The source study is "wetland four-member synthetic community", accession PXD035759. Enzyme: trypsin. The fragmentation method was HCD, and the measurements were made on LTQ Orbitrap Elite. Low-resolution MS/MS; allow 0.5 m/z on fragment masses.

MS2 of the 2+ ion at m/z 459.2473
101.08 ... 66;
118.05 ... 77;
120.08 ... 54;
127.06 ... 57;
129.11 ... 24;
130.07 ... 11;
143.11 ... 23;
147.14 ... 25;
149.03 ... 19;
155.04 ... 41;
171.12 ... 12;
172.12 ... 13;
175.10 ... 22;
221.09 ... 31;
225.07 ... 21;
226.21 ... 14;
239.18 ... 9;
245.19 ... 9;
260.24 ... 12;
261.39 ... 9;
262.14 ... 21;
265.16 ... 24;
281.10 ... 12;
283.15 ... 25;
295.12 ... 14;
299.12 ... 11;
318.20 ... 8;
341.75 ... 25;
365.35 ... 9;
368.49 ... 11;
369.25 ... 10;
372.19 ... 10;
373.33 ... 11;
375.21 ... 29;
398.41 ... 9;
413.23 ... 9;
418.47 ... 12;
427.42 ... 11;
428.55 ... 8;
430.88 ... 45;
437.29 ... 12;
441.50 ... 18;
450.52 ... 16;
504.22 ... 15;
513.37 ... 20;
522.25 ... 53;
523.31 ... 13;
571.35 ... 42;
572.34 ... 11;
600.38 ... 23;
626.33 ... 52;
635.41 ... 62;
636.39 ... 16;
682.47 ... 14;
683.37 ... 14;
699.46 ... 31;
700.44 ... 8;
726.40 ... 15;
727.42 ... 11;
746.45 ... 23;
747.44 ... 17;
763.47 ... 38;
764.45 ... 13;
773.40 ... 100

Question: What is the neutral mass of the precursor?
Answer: The value is 916.480 Da, the product of (m/z − 1.00728) and 2.

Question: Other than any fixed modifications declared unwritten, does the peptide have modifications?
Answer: Yes. Mods: oxidation on M5.

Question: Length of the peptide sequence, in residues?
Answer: 8 amino acid residues.

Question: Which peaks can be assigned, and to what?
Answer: 175.10 y1; 262.14 y2; 375.21 y3; 522.25 y4; 635.41 y5; 318.20 y5^2; 763.47 y6; 430.88 y7^2; 155.04 b2; 283.15 b3; 504.22 y4-H2O; 265.16 b3-H2O; 127.06 a2; 450.52 precursor-H2O^2; 523.31 y4 M+1; 636.39 y5 M+1; 764.45 y6 M+1

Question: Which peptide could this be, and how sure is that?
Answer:
- GPQIM[+15.9949]LSR [firm]